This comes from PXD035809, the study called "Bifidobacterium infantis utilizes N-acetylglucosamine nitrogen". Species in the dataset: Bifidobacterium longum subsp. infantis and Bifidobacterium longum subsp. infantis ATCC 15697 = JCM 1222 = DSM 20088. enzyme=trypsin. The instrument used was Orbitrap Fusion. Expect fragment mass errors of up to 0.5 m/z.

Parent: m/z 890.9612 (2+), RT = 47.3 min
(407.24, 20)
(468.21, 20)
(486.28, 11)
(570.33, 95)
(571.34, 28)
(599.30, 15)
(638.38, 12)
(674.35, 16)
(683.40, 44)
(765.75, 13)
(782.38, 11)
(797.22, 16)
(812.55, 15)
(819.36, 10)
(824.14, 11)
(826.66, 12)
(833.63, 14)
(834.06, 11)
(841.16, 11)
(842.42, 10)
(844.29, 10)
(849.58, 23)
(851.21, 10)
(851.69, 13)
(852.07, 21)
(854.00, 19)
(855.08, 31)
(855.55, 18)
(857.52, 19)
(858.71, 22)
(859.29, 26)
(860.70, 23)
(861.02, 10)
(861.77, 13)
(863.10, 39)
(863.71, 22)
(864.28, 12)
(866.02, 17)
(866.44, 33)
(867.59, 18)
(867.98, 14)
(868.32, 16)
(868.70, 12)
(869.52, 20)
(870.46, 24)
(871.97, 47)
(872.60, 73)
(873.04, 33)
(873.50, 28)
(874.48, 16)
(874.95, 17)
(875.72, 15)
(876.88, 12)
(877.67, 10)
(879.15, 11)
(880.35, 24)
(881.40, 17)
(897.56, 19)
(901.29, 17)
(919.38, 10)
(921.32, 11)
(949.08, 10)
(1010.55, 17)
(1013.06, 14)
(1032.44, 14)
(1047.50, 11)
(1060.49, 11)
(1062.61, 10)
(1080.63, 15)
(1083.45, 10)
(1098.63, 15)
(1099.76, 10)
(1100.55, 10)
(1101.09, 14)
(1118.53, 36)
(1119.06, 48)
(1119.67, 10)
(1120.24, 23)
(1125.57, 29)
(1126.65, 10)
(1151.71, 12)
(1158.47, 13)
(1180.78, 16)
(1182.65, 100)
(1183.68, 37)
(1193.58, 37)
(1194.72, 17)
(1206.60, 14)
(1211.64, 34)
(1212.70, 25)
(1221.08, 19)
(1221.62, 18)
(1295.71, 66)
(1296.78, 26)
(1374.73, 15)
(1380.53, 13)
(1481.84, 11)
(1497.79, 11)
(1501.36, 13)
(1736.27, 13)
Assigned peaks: 407.24 (y3); 468.21 (b5-H2O); 486.28 (b5); 570.33 (y4); 599.30 (b6); 638.38 (b7-H2O); 683.40 (y5); 782.38 (y6); 833.63 (y15++); 866.44 (b9-H2O); 867.59 (b9-H2O M+1); 897.56 (y7); 1010.55 (y8); 1080.63 (b11-H2O); 1098.63 (b11); 1099.76 (b11 M+1); 1125.57 (y9); 1126.65 (y9 M+1); 1182.65 (y10); 1183.68 (y10 M+1); 1193.58 (b12-H2O); 1194.72 (b12-H2O M+1); 1211.64 (b12); 1212.70 (b12 M+1); 1295.71 (y11); 1296.78 (y11 M+1); 1374.73 (b13); 1481.84 (y13)
Candidate sequences:
* DLASVIGDLDVLYMTR (confidence 99%)
Mass error: +0.1 ppm
Intensity explained: 38%
Taxon: Bifidobacterium longum
Measured neutral mass: 1779.908 Da
Residues whose order the peaks leave open: L2-A3, S4-V5, M14-R16